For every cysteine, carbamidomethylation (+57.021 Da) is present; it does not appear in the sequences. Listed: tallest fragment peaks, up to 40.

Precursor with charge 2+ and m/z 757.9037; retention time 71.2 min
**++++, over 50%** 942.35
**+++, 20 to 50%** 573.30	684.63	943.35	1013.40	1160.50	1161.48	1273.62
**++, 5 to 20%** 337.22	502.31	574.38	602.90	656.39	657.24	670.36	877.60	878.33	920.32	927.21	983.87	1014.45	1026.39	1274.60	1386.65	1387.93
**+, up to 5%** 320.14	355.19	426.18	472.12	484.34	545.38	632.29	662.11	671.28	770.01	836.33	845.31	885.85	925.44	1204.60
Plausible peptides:
1. KLIFAPSRYQYE - 99%
Mods: none
Elemental formula: C72H107N17O19
Explained intensity: 80%
Backbone bonds with an ion: 7 of 11
From protein: Probable pyridoxamine 5'-phosphate oxidase (SPAC1093.02, Q9UTQ1)
Taxon: Schizosaccharomyces pombe
Measured neutral mass: 1513.793 Da
Order not shown by the fragments: S7-Q10, Y11-E12
Peak annotations: b3-H2O at 337.22, b3 at 355.19, b4-H2O at 484.34, b4 at 502.31, a5 at 545.38, b5 at 573.30, b5 isotope at 574.38, b10(2+) at 602.90, b6 at 670.36, b6 isotope at 671.28, b11(2+) or y11-H2O(2+) at 684.63, y6 at 845.31, y7-NH3 at 925.44, y7 at 942.35, y7 isotope at 943.35, y8 at 1013.40, y8 isotope at 1014.45, y9 at 1160.50, y9 isotope at 1161.48, b10 at 1204.60, y10 at 1273.62, y10 isotope at 1274.60, y11 at 1386.65

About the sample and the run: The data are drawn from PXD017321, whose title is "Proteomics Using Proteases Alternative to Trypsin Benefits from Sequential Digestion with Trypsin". Derived from Schizosaccharomyces pombe OY26. Which instrument and fragmentation? LTQ Orbitrap Elite and CID. Fragments were measured at unit resolution, so match them within 0.5 m/z.